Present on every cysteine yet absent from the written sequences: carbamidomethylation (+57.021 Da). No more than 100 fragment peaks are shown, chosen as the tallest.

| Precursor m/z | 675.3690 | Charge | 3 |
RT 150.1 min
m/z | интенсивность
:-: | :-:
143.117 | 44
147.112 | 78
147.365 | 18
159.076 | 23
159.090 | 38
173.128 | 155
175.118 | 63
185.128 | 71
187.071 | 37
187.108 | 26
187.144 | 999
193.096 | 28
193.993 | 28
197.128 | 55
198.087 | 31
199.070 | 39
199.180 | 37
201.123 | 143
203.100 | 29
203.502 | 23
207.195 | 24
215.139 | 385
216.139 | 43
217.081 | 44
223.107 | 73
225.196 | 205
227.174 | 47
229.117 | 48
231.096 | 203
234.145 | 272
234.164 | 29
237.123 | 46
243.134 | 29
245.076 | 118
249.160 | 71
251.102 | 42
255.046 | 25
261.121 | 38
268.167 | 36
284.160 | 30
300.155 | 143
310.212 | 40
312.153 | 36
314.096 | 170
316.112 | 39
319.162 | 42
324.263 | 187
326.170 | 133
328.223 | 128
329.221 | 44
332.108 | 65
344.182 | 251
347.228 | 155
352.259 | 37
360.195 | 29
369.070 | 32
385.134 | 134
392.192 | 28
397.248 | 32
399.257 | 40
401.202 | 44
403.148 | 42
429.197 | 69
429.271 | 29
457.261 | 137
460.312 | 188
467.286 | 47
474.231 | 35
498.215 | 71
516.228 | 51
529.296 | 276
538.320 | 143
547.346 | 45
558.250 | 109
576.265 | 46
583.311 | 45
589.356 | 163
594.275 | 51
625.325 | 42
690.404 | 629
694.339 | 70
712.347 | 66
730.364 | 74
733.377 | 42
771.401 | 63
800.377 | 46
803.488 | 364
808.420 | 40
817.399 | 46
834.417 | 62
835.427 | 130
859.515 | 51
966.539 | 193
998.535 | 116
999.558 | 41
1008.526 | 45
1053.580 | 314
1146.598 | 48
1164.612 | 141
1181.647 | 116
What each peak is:
y1+	147.112
y2+	234.145
y3+	347.228
y4+	460.312
y5+	589.356
y6+	690.404
y7+	803.488
y8+	966.539
y9+	1053.580
y10+	1181.647
b2+	215.139
b3+	328.223
b4+	399.257
b7+	730.364
y3-H2O+	329.221
y10-NH3+	1164.612
b2-H2O+	197.128
b3-H2O+	310.212
b6-H2O+	625.325
b7-H2O+	712.347
a2+	187.144
int. AD-CO	159.076
int. SI-CO	173.128
int. LA	185.128
int. AD	187.071
int. ES-H2O	199.070
int. IL-CO	199.180
int. SI	201.123
int. ES	217.081
int. SY-CO	223.107
int. IL	227.174
int. TE	231.096
int. EL	243.134
int. DE	245.076
int. SY	251.102
int. LAD	300.155
int. DES-H2O	314.096
int. ADE	316.112
int. ITE-H2O	326.170
int. DES	332.108
int. ITE	344.182
int. ADES	403.148
int. LADE	429.197
Match: TILADESIQSYITELLSK [highly likely, 90%]
PTMs: none
Mass error: +6.3 ppm
Cleavages seen: 14 of 17
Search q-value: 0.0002
Protein: Protein odr-4 homolog (MEDL_40987, A0A8S3TBL0)
Position in protein: 4-21
Neutral mass: 2023.085 Da

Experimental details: Source organism: Mytilus edulis. The sample: material: digestive gland mitochondria; extract: phosphoprotein enrichment; treatment: hypoxia-reoxygenation (10 min anoxia, 15 min reoxygenation). Digestion: trypsin. Spectra from Q Exactive.